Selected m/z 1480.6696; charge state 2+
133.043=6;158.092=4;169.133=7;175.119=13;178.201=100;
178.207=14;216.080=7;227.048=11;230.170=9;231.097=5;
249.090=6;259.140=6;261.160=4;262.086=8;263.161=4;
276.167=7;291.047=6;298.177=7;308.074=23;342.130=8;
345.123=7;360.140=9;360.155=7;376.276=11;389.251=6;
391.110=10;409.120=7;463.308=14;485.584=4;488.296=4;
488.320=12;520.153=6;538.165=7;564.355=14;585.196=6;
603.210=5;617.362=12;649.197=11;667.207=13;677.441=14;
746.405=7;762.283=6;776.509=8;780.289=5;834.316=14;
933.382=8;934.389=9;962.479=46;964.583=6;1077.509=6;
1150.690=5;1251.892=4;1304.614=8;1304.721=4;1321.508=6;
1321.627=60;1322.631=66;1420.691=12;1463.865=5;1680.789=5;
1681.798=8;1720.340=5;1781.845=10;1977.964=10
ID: C(+57.02)M(+15.99)TEEIFGPVTC(+57.02)VVPFDSEEEVITR [almost certain, 99%]
Share of listed intensity explained: 52% | Species: Mus musculus | Observed mass: 2959.325 Da | Residues whose order the peaks leave open: C1-M2, F7-V13, P15-F16, S18-E19
Peaks accounted for:
- 133.043: a1
- 158.092: y1-NH3
- 175.119: y1
- 259.140: y2-NH3
- 276.167: y2
- 298.177: internal PVT
- 308.074: b2
- 342.130: internal TEE-H2O
- 345.123: b3-CH4SO
- 360.140: internal TEE
- 360.155: internal PFD
- 389.251: y3
- 391.110: b3-H2O
- 409.120: b3
- 488.320: y4
- 520.153: b4-H2O
- 538.165: b4
- 603.210: b5-CH4SO
- 617.362: y5
- 649.197: b5-H2O
- 667.207: b5
- 746.405: y6
- 762.283: b6-H2O
- 780.289: b6
- 962.479: y8
- 1077.509: y9
- 1321.627: y11
- 1322.631: y11 iso1
- 1420.691: y12

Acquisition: Sample species: Mus musculus. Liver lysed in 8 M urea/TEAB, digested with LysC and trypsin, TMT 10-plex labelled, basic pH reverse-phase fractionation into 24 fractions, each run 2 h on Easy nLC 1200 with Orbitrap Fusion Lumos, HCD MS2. The sample: run type: fraction series; material: liver; genotype: Hlcs floxed; time: 24 h fasted; tmt mix: eGFP-injected control and iCre-injected Hlcs liver knockout; fraction: 12. For digestion, trypsin was used. Spectra were recorded on Orbitrap Fusion Lumos using HCD fragmentation.